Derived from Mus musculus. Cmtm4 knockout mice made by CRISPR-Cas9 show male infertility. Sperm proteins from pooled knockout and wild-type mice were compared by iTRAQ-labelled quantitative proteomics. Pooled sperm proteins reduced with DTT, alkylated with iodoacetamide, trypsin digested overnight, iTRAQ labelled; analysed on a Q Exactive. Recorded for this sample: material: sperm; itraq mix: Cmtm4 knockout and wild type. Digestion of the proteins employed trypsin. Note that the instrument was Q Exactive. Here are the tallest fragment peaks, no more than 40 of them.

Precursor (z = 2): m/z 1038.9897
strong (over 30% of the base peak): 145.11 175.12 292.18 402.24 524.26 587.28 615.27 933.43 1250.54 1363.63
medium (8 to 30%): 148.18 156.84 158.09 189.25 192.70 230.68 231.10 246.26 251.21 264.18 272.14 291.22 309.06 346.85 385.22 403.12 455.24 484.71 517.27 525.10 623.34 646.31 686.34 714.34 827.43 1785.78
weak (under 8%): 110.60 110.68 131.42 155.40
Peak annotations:
- 145.11: tag ion
- 158.09: y1-17
- 175.12: y1
- 231.10: int(TE)
- 264.18: a1
- 272.14: y2-17
- 292.18: b1
- 385.22: y3-17
- 402.24: y3
- 455.24: b2
- 517.27: y4
- 587.28: a3
- 615.27: b3
- 646.31: y5
- 686.34: a4
- 714.34: b4
- 827.43: b5
- 933.43: y8
- 1250.54: y11
- 1363.63: y12
- 1785.78: y15
Sequence: [iTRAQ4plex]-FYC[Carbamidomethyl]VLSTEASEEDLNR 99%
Modified residues: an iTRAQ 4-plex tag on the N-terminus and carbamidomethylation on C3
Molecular formula: C86[13C]3H137N22[15N]O32S
Precursor mass error: +2.7 ppm
Explained intensity: 74%
Cleavages seen: 10 of 15
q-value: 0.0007
Protein's organism: Mus musculus
Precursor neutral mass: 2075.965 Da